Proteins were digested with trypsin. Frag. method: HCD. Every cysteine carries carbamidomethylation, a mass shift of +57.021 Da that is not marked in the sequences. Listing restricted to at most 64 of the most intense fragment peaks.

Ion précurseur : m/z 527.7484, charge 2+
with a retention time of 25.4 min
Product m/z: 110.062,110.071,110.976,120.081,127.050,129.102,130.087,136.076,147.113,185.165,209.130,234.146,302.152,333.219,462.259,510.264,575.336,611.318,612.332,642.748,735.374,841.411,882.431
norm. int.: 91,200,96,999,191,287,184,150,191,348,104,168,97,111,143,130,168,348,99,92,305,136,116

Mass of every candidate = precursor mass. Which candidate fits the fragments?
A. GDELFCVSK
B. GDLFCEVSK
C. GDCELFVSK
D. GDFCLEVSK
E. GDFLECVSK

D = GDFCLEVSK.

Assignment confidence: near certain, 99%
Peak labels:
  147.113 y1
  234.146 y2
  333.219 y3
  462.259 y4
  575.336 y5
  735.374 y6
  882.431 y7
  129.102 y1-H2O
  130.087 y1-NH3
  120.081 imm F